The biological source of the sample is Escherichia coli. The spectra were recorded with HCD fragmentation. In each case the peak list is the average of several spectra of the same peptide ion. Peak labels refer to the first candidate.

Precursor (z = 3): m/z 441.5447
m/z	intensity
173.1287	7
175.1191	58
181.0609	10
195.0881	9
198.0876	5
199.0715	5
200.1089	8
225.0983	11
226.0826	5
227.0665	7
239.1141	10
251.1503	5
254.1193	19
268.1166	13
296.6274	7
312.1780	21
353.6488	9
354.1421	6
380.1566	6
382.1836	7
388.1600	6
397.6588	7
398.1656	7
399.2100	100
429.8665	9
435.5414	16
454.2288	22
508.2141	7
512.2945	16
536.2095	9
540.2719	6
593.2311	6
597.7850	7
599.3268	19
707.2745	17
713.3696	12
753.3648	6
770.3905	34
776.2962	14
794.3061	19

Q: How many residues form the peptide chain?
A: 12 residues long.

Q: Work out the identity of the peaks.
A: y1 at 175.12; internal HG at 195.09; y3++ at 200.11; internal SH at 225.10; b2-H2O at 226.08; b2-NH3 at 227.07; internal TH at 239.11; b5-H2O++ at 268.12; b6-H2O++ at 296.63; y2 at 312.18; b7-H2O++ at 353.65; b7-NH3++ at 354.14; y3-NH3 at 382.18; b8-NH3++ at 397.66; b4-H2O at 398.17; y3 at 399.21; prec-H2O+++ at 435.54; y8++ at 454.23; y4 at 512.29; b5-NH3 at 536.21; y10++ at 540.27; b6-NH3 at 593.23; y11++ at 597.79; y5 at 599.33; b7-NH3 at 707.27; y6 at 713.37; y7-NH3 at 753.36; y7 at 770.39; b8-NH3 at 794.31

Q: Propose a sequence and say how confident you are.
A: QDATHGNSLSHR (prob. 99%)

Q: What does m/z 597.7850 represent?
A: m/z: 597.7850 | Ion: y11++ | Description: the last 11 residues (DATHGNSLSHR), charge 2+

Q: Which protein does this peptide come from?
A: Large ribosomal subunit protein uL3 (rplC, P60438), residues 130 to 141.